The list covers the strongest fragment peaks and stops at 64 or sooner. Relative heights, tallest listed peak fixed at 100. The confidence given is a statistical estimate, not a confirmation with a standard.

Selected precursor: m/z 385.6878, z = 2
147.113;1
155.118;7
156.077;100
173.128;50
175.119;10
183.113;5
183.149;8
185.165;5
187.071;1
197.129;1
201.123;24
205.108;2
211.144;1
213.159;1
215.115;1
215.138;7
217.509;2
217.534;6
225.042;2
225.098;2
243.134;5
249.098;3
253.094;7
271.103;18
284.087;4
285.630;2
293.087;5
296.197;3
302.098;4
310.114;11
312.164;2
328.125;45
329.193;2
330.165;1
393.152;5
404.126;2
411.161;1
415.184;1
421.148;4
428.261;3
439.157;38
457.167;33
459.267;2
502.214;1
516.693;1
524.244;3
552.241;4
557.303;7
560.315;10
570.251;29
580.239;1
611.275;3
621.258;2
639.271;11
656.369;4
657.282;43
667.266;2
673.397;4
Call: LSLEGDH
Est. probability: 0.99
Mods: none | Molecular formula: C32H51N9O13 | Precursor mass error: +0.5 ppm | Explained intensity: 79% | Bond coverage: 6 of 6 | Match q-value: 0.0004 | Specificity: one end was not made by the enzyme | Order not fixed by the main ion series: none
Assigned peaks:
147.113;1 = unassigned
155.118;7 = unassigned
156.077;100 = y1+
173.128;50 = a2+
175.119;10 = unassigned
183.113;5 = b2-H2O+
183.149;8 = unassigned
185.165;5 = unassigned
187.071;1 = internal EG
197.129;1 = unassigned
201.123;24 = b2+
205.108;2 = unassigned
211.144;1 = unassigned
213.159;1 = unassigned
215.115;1 = unassigned
215.138;7 = internal LE-CO
217.509;2 = unassigned
217.534;6 = unassigned
225.042;2 = unassigned
225.098;2 = unassigned
243.134;5 = internal LE
249.098;3 = unassigned
253.094;7 = y2-H2O+
271.103;18 = y2+
284.087;4 = internal EGD-H2O
285.630;2 = y5++
293.087;5 = unassigned
296.197;3 = b3-H2O+
302.098;4 = internal EGD
310.114;11 = y3-H2O+
312.164;2 = unassigned
328.125;45 = y3+
329.193;2 = unassigned
330.165;1 = internal SLE
393.152;5 = unassigned
404.126;2 = unassigned
411.161;1 = unassigned
415.184;1 = internal LEGD
421.148;4 = unassigned
428.261;3 = unassigned
439.157;38 = y4-H2O+
457.167;33 = y4+
459.267;2 = unassigned
502.214;1 = unassigned
516.693;1 = unassigned
524.244;3 = unassigned
552.241;4 = y5-H2O+
557.303;7 = unassigned
560.315;10 = unassigned
570.251;29 = y5+
580.239;1 = unassigned
611.275;3 = unassigned
621.258;2 = unassigned
639.271;11 = y6-H2O+
656.369;4 = unassigned
657.282;43 = y6+
667.266;2 = unassigned
673.397;4 = unassigned

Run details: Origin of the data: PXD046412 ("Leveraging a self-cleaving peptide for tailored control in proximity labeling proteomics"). The sample comes from Homo sapiens. Conditions of this sample: material: cells; extract: streptavidin pull-down of biotinylated proteins. Digestion of the proteins employed trypsin. Measured on Q Exactive HF. Fragment m/z values are singly charged equivalents where a charge could be assigned, and as recorded otherwise.